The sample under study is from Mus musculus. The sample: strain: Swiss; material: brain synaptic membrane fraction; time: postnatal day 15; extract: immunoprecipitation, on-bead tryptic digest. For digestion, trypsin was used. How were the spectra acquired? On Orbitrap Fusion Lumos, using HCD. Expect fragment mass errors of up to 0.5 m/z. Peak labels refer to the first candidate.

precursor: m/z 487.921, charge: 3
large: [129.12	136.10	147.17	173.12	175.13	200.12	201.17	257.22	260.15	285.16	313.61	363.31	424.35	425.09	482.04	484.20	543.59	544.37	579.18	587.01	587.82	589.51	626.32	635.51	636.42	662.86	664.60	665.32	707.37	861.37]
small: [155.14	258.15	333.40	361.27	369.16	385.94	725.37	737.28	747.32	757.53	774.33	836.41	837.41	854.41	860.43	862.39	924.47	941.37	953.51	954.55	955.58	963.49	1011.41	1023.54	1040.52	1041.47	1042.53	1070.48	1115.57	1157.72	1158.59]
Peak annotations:
ion	m/z
y1	175.13
y2	361.27
y4	626.32
y4²⁺	313.61
y5	725.37
y5²⁺	363.31
y6	854.41
y7	953.51
y8	1040.52
y9²⁺	589.51
y10²⁺	662.86
b2	285.16
b6	737.28
b6²⁺	369.16
b7	836.41
y8-NH3	1023.54
b10-H2O²⁺	635.51
a2	257.22
precursor-H2O³⁺	482.04
b7+i	837.41
y7+i	954.55
Ranked matches:
- HFHSVEVHKWR 0.99
Modifications: none
Elemental formula: C68H96N22O15
Theoretical neutral mass: 1460.7426 Da
From protein: Protein Aster-A (Gramd1a, Q8VEF1)
Location: 670-680
Species: Mus musculus
Measured neutral mass: 1460.741 Da
Residues the ladder does not order: H8-K9